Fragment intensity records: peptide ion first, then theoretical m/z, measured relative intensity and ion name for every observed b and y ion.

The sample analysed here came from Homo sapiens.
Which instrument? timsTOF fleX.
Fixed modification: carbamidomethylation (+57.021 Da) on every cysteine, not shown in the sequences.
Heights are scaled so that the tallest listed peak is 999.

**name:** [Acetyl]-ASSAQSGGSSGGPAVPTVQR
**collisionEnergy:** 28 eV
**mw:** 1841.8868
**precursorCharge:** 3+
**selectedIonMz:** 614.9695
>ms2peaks
(1269.65 641) <y14+>
(770.45 594) <y7+>
(742.88 594) <y16++>
(699.41 94) <y6+>
(678.85 631) <y15++>
(606.82 744) <y13++>
(600.35 999) <y5+>
(574.25 358) <b6+>
(503.29 584) <y4+>
(487.21 895) <b5+>
(434.26 481) <y8++>

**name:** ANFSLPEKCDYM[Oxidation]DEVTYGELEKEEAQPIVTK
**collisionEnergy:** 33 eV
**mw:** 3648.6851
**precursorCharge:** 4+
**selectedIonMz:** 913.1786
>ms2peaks
(1325.58 193) <b11+>
(1254.53 462) <b21++>
(1163.06 945) <y20++>
(1162.52 97) <b10+>
(1142.64 97) <y10+>
(1089.54 526) <y19++>
(1032.03 719) <y18++>
(967.51 548) <y17++>
(958.91 612) <b16++>
(917.98 902) <y16++>
(908.38 548) <b15++>
(867.45 333) <y15++>
(858.85 806) <b14++>
(794.33 623) <b13++>
(759.37 666) <b7+>
(757.41 859) <y13++>
(756.46 247) <y7+>
(736.81 999) <b12++>
(685.42 226) <y6+>
(663.30 644) <b11++>
(581.76 870) <b10++>
(557.37 419) <y5+>
(533.27 623) <b5+>
(420.19 440) <b4+>
(333.16 548) <b3+>

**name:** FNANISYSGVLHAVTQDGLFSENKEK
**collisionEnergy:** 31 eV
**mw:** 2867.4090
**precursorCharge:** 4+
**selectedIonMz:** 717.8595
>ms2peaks
(1294.63 545) <y11+>
(1268.64 579) <y23++>
(1155.07 897) <y21++>
(1111.56 534) <y20++>
(1111.55 681) <b21++>
(1051.54 295) <y9+>
(1030.03 511) <y19++>
(994.52 295) <y8+>
(994.50 318) <b19++>
(986.51 556) <y18++>
(954.43 204) <b9+>
(908.47 681) <y16++>
(881.44 772) <y7+>
(851.93 613) <b16++>
(851.92 715) <y15++>
(810.38 579) <b7+>
(783.39 511) <y14++>
(747.88 579) <y13++>
(734.37 443) <y6+>
(698.34 988) <y12++>
(652.33 999) <b12++>
(647.82 659) <y11++>
(647.34 704) <y5+>
(560.28 102) <b5+>
(518.29 307) <y4+>
(447.20 102) <b4+>
(441.22 999) <y7++>
(333.16 613) <b3+>

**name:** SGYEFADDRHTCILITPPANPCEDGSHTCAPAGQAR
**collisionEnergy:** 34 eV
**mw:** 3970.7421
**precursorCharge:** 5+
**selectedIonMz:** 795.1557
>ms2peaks
(1327.58 76) <y13+>
(1212.55 363) <y12+>
(1210.56 68) <y23++>
(1130.03 492) <b20++>
(1073.01 583) <b19++>
(1068.50 379) <y10+>
(1046.95 431) <y20++>
(998.42 318) <y19++>
(988.96 424) <b17++>
(949.90 802) <y18++>
(940.44 620) <b16++>
(931.44 151) <y9+>
(914.38 242) <y17++>
(889.91 538) <b15++>
(885.33 295) <b8+>
(857.36 840) <y16++>
(833.37 651) <b14++>
(830.39 477) <y8+>
(808.83 628) <y15++>
(776.83 500) <b13++>
(770.30 174) <b7+>
(728.82 674) <y14++>
(670.36 144) <y7+>
(664.29 257) <y13++>
(655.27 310) <b6+>
(606.78 999) <y12++>
(599.33 174) <y6+>
(466.22 530) <y9++>
(437.17 605) <b4+>
(431.24 575) <y4+>

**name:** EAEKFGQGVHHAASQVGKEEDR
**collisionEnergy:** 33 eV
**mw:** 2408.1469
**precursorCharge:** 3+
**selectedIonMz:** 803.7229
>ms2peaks
(1118.54 541) <y10+>
(1083.52 694) <b10+>
(1060.51 791) <b20++>
(1047.51 139) <y9+>
(1040.52 916) <y19++>
(976.47 958) <y18++>
(902.94 999) <y17++>
(874.43 749) <y16++>
(832.42 638) <y7+>
(790.37 666) <b7+>
(789.38 930) <b15++>
(733.35 666) <y6+>
(732.35 527) <y13++>
(681.83 721) <b13++>
(663.82 749) <y12++>
(610.79 916) <b11++>

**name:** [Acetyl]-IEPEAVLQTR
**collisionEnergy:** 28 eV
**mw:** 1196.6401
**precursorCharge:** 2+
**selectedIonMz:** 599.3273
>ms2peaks
(687.41 659) <y6+>
(616.38 377) <y5+>
(582.28 528) <b5+>
(517.31 999) <y4+>
(404.23 377) <y3+>

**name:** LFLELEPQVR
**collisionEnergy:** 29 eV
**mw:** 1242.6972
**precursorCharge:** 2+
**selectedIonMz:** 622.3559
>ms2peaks
(1130.62 403) <y9+>
(983.55 477) <y8+>
(970.52 82) <b8+>
(870.47 697) <y7+>
(741.43 770) <y6+>
(628.34 999) <y5+>
(616.37 321) <b5+>
(503.29 467) <b4+>
(499.30 367) <y4+>
(374.24 312) <b3+>
(261.16 568) <b2+>

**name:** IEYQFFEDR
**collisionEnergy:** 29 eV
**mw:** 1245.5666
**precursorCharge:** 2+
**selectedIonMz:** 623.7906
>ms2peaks
(1133.49 759) <y8+>
(1004.45 559) <y7+>
(841.38 906) <y6+>
(713.33 999) <y5+>
(566.26 626) <y4+>
(534.26 919) <b4+>
(419.19 533) <y3+>
(406.20 919) <b3+>
(243.13 706) <b2+>

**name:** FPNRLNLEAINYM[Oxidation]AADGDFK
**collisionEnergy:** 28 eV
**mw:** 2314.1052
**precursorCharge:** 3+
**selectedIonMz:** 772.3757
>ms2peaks
(1260.56 383) <y11+>
(1168.65 242) <b10+>
(1147.47 504) <y10+>
(1055.56 444) <b9+>
(1036.00 696) <y18++>
(1033.43 575) <y9+>
(1011.47 535) <b18++>
(984.53 394) <b8+>
(925.45 818) <b16++>
(870.37 404) <y8+>
(855.48 101) <b7+>
(832.42 605) <b14++>
(796.90 797) <b13++>
(787.36 525) <y14++>
(742.40 565) <b6+>
(730.82 726) <y13++>
(723.38 706) <b12++>
(723.33 616) <y7+>
(652.29 373) <y6+>
(641.85 706) <b11++>
(630.78 868) <y11++>
(584.83 656) <b10++>
(581.26 686) <y5+>
(574.24 999) <y10++>
(528.29 818) <b9++>
(492.77 686) <b8++>
(466.23 202) <y4+>
(409.21 545) <y3+>
(294.18 868) <y2+>